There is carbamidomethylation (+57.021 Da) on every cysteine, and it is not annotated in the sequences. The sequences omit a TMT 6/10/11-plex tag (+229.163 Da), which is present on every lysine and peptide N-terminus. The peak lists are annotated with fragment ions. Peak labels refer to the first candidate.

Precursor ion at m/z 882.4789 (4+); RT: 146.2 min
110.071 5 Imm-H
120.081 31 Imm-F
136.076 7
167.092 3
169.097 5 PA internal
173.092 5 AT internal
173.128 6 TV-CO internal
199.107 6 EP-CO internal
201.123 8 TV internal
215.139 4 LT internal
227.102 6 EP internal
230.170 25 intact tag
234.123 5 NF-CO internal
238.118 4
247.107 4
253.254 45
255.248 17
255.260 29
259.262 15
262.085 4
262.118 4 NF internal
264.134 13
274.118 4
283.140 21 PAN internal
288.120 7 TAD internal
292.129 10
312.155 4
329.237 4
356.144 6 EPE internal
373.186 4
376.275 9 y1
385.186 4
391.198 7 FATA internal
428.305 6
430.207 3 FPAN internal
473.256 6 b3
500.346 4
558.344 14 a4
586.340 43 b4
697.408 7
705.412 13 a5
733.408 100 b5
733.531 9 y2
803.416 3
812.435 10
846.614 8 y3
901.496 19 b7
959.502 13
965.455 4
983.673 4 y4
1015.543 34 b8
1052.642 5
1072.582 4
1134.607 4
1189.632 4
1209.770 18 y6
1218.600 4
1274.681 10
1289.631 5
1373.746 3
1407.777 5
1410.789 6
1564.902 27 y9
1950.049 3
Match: GEGLFPANFATADLTVEPEEPEHLKK
Estimated confidence: 90%
Mods: only the fixed ones; Formula: C152[13C]12H255N34[15N]3O48; Calculated mass: 3525.8964 Da; Bonds covered: 11 of 25; Protein match: Signal transducing adaptor molecule (MGAL_10B079229, A0A8B6E4U7); Organism: Mytilus galloprovincialis; Measured neutral mass: 3525.886 Da

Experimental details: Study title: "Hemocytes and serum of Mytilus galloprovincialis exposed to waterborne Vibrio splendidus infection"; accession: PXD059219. Biological source: Mytilus galloprovincialis. The sample: run type: fraction series; material: hemocytes; tmt mix: 5 control and 5 Vibrio splendidus infected pools; fraction: high pH fraction 5. Proteins were digested with trypsin. For these measurements the instrument was LTQ Orbitrap Elite.